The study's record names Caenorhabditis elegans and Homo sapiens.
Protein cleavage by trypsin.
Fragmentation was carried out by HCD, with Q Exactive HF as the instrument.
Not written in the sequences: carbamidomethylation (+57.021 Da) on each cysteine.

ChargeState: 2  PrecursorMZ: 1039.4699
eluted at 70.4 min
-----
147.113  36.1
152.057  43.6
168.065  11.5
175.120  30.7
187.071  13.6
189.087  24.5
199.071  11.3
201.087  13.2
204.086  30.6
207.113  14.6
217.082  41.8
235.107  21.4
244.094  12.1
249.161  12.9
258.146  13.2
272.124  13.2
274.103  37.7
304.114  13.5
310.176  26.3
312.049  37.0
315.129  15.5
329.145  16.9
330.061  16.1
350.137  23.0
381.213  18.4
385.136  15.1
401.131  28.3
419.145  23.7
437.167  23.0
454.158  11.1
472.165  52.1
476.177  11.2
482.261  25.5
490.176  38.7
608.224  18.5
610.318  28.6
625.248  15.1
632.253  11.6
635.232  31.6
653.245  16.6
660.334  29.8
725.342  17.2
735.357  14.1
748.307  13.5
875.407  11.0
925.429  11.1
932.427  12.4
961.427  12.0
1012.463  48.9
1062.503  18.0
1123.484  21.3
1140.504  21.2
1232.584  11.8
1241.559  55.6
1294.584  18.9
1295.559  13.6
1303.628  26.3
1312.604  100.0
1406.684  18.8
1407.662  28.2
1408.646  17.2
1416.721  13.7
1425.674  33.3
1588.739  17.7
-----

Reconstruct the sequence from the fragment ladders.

The precursor m/z of 1039.4699 at charge 2+ translates to a neutral mass of 2076.925 Da.

y ions read from the C-terminal end; the starting point is water plus a proton (19.018):
y1 147.113: +128.095 = K
y2 310.176: +163.063 = Y
y3 381.213: +71.037 = A
y4 482.261: +101.048 = T
y5 610.318: +128.057 = Q
y6 725.342: +115.024 = D
y8 925.429: +200.087 = a gap consistent with A + E
y9 1012.463: +87.034 = S
y10 1140.504: +128.041 = Q
y11 1241.559: +101.055 = T
y12 1312.604: +71.045 = A
y13 1425.674: +113.070 = L/I
y14 1588.739: +163.065 = Y
From the final y ion to the whole peptide (MH+): 489.19 = a gap of unknown composition

Beginning at a proton (1.007), read the b ions from the N-terminus:
b2 217.082: +216.075 = a gap consistent with D + T, or E + S
b3 304.114: +87.032 = S
b4 419.145: +115.031 = D
b5 490.176: +71.031 = A
b6 653.245: +163.069 = Y

Sequence with mass gaps: <216.075>SDAYLATQS<200.087>DQTAYK. Any L could be I.

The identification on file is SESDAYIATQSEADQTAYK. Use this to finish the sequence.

The gap of 216.075 is SE, calculated 216.075.
The gap of 200.087 is EA, calculated 200.080.
Its calculated mass is 2076.912 Da, and the precursor gives 2076.925.

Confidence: 99%
Matched peaks:
- 1312.60: y12
- 1241.56: y11
- 472.17: b5-H2O
- 1012.46: y9
- 217.08: b2
- 490.18: b5
- 274.10: int(SDA)
- 147.11: y1
- 1425.67: y13
- 635.23: b6-H2O
- 610.32: y5
- 401.13: b4-H2O
- 1407.66: y13-H2O
- 310.18: y2
- 482.26: y4
- 189.09: a2
- 419.15: b4
- 350.14: int(DAY)
- 437.17: int(SDAY)
- 235.11: int(AY)
- 1123.48: y10-NH3
- 1140.50: y10
- 1294.58: y12-H2O
- 381.21: y3
- 1588.74: y14
- 725.34: y6
- 1408.65: y13-NH3
- 653.25: b6
- 315.13: int(ADQ)
- 625.25: a6
- 207.11: int(AY-CO)
- 187.07: int(DA)
- 1295.56: y12-NH3
- 748.31: b7-H2O
- 304.11: b3
- 201.09: int(EA)
- 244.09: int(DQ)
- 199.07: b2-H2O
- 925.43: y8